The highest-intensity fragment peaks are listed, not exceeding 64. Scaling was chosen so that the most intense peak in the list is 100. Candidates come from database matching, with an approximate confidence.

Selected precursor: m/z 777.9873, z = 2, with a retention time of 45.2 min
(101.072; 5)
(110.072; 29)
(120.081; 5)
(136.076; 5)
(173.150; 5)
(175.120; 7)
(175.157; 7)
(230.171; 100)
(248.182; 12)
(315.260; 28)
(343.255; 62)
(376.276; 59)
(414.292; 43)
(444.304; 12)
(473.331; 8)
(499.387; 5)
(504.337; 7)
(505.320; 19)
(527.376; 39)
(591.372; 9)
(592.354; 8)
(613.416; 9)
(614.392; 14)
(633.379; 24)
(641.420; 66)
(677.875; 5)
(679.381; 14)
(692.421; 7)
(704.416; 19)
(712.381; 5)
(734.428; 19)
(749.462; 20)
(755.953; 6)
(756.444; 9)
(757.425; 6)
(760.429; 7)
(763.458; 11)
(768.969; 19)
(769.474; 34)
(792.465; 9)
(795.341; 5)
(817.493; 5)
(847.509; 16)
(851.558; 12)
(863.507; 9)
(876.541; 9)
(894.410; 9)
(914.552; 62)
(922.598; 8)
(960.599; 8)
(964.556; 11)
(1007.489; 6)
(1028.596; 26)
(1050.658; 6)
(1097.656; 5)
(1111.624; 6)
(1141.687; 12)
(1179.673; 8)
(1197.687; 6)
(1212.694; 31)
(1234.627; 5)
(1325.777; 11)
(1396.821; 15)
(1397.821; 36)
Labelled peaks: immonium Q (101.072), cleaved tag (230.171), a(1) (315.260), b(1) (343.255), y(1) (376.276), b(2) (414.292), a(3) (499.387), y(2) (505.320), b(3) (527.376), y(3) (633.379), b(4) (641.420), y(4) (704.416), prec-NH3²⁺ (769.474), y(5) (817.493), b(6) (851.558), y(6) (914.552), b(7) (922.598), y(7) (1028.596), b(8) (1050.658), y(8) (1141.687)
Peptide: [TMT6plex]-LALNPLAQEK[TMT6plex] 99%
Mods: a TMT 6/10/11-plex tag on the N-terminus and a TMT 6/10/11-plex tag on K10; Theoretical neutral mass: 1553.9547 Da; Precursor mass error: +3.5 ppm; Explained intensity: 57%; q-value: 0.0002; Taxon: Rattus norvegicus; Observed mass: 1553.960 Da
Probably co-isolated: [TMT6plex]-ITFTALSSEK[TMT6plex] (2+), giving b(2) (444.304), b(3) (591.372), y(3) (592.354), y(4) (679.381), b(4) (692.421), b(5) (763.458), y(5) (792.465), y(6) (863.507), b(6) (876.541), y(7) (964.556), y(8) (1111.624)

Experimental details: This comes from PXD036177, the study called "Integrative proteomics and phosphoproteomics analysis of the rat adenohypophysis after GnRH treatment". In terms of species, the sample is from Rattus norvegicus. Conditions of this sample: material: adenohypophysis; multiplexed conditions: negative control and GnRH (gonadorelin) treated. Digestion protease: trypsin. Spectra from Q Exactive HF, fragmentation method HCD.